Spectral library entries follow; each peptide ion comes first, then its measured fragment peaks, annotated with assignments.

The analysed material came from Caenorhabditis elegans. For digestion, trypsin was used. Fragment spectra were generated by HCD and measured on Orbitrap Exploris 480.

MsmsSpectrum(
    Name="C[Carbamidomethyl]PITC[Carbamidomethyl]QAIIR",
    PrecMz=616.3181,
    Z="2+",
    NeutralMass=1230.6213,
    mz_values=np.array([124.646, 133.043, 141.421, 167.081, 175.118, 183.149, 258.089, 271.173, 288.202, 365.145, 371.172, 454.210, 536.296, 560.290, 606.771, 607.299, 723.362, 760.409, 761.422, 820.407, 833.300, 843.458, 861.456, 903.443, 974.536, 984.513]),
    intensity_values=np.array([10, 22, 10, 14, 57, 19, 13, 12, 12, 12, 38, 11, 26, 11, 45, 56, 27, 32, 13, 25, 10, 11, 100, 14, 49, 11]),
    assignment=["", "a1+", "", "", "y1+", "", "b2+", "y2-NH3+", "y2+", "", "b3+", "b4-H2O+", "y9++", "", "", "", "", "y6+", "", "", "", "", "y7+", "", "y8+", ""]
)
Conf.: firm, 99%

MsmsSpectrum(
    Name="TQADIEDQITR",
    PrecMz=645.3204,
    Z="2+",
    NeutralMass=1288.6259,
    mz_values=np.array([120.080, 129.102, 136.076, 139.767, 141.312, 147.112, 169.134, 175.117, 176.593, 178.049, 185.128, 186.087, 193.108, 195.075, 202.117, 212.103, 213.084, 219.149, 230.113, 241.111, 242.149, 247.144, 269.105, 272.170, 276.165, 283.141, 301.150, 308.118, 338.096, 381.146, 389.248, 404.544, 416.174, 421.942, 507.038, 517.307, 530.299, 533.275, 585.788, 618.789, 623.254, 627.796, 628.332, 632.335, 635.781, 636.288, 636.806, 640.432, 743.359, 761.376, 874.460, 933.442, 989.485, 993.500, 1020.469, 1025.382, 1060.520, 1062.502, 1151.515, 1152.518, 1153.500, 1171.555]),
    intensity_values=np.array([10, 7, 3, 3, 2, 3, 3, 11, 3, 3, 3, 4, 25, 23, 5, 5, 2, 4, 67, 8, 3, 4, 22, 4, 7, 3, 8, 3, 4, 3, 3, 2, 10, 2, 2, 11, 3, 11, 6, 3, 3, 4, 4, 14, 4, 5, 5, 2, 2, 42, 25, 5, 34, 4, 31, 2, 100, 4, 10, 12, 4, 7]),
    assignment=["", "", "", "", "", "", "", "y1+", "", "", "", "", "", "", "a2+", "b2-H2O+", "b2-NH3+", "", "b2+", "", "int. QI", "", "", "", "y2+", "b3-H2O+", "b3+", "", "", "", "y3+", "", "b4+", "", "", "y4+", "", "", "y10-H2O++", "", "", "", "", "y5+", "", "", "prec-NH3++", "", "y6-H2O+", "y6+", "y7+", "", "y8+", "", "", "", "y9+", "", "", "", "", "y10-NH3+"]
)
Conf.: firm, 99%

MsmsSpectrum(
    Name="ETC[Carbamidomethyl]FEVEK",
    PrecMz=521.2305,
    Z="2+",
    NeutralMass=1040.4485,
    mz_values=np.array([120.080, 129.066, 129.102, 130.086, 133.043, 136.075, 140.069, 143.081, 147.112, 157.133, 171.112, 175.119, 185.093, 185.127, 186.128, 195.076, 201.123, 203.102, 213.086, 216.134, 233.164, 240.133, 242.149, 256.164, 258.144, 261.159, 276.154, 277.118, 280.109, 328.194, 328.691, 329.091, 345.212, 355.106, 373.116, 375.222, 406.184, 414.232, 414.727, 416.250, 437.146, 477.227, 485.248, 486.252, 504.265, 558.323, 584.988, 585.320, 611.844, 612.339, 613.309, 651.333, 655.376, 684.347, 731.375, 780.352, 785.392, 801.410, 811.358, 820.439, 840.486, 841.481, 955.515, 971.456]),
    intensity_values=np.array([43, 7, 87, 14, 26, 15, 12, 12, 38, 100, 5, 9, 15, 34, 5, 6, 5, 10, 9, 12, 25, 10, 6, 14, 11, 6, 13, 8, 5, 10, 7, 8, 21, 16, 9, 16, 10, 7, 6, 5, 9, 5, 7, 8, 21, 5, 5, 6, 7, 8, 13, 28, 27, 15, 8, 22, 15, 8, 20, 18, 5, 5, 6, 5]),
    assignment=["F immonium", "", "y1-H2O+", "y1-NH3+", "C(cam) immonium", "", "", "", "y1+", "", "", "", "", "", "", "", "", "a2+", "b2-H2O+", "", "", "", "", "", "y2-H2O+", "", "y2+", "", "", "", "", "", "", "", "b3-H2O+", "y3+", "y6++", "", "", "", "int. C[Carbamidomethyl]FE", "", "", "y4-H2O+", "y4+", "", "", "", "", "", "", "y5+", "", "", "", "", "", "", "y6+", "", "", "", "", ""]
)
Conf.: firm, 99%

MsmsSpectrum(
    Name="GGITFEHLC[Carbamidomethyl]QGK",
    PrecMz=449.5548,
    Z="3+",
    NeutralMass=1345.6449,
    mz_values=np.array([120.080, 129.102, 130.085, 136.075, 143.117, 147.112, 169.132, 171.112, 173.128, 175.118, 185.128, 185.164, 186.123, 187.107, 187.142, 196.143, 197.128, 200.139, 201.122, 204.133, 213.158, 215.138, 221.127, 225.159, 227.175, 228.133, 249.123, 270.180, 284.196, 288.205, 298.211, 313.185, 314.182, 315.166, 326.244, 332.192, 355.270, 364.733, 383.264, 388.218, 397.282, 403.228, 424.882, 427.202, 492.221, 499.289, 509.742, 516.311, 558.323, 559.351, 560.263, 605.301, 612.369, 629.395, 670.383, 672.403, 687.414, 703.408, 728.463, 740.030, 742.361, 799.501, 871.399, 872.413]),
    intensity_values=np.array([21, 21, 10, 7, 67, 11, 2, 100, 6, 5, 4, 21, 6, 3, 17, 3, 3, 3, 2, 15, 17, 5, 12, 11, 5, 3, 6, 31, 9, 3, 3, 3, 6, 8, 3, 16, 3, 4, 5, 4, 5, 36, 2, 3, 6, 3, 7, 69, 7, 3, 16, 6, 3, 79, 3, 4, 6, 3, 74, 3, 5, 35, 4, 3]),
    assignment=["F immonium", "y1-H2O+", "y1-NH3+", "", "", "y1+", "", "", "", "", "", "", "y2-H2O+", "y2-NH3+", "", "", "", "a3+", "", "y2+", "", "", "", "", "", "b3+", "", "", "", "", "", "", "y3-H2O+", "y3-NH3+", "", "y3+", "", "", "", "", "", "", "", "y7-H2O++", "y4+", "", "y8++", "", "", "", "y9++", "", "", "", "", "", "", "", "", "", "", "", "y7+", ""]
)
Conf.: firm, 99%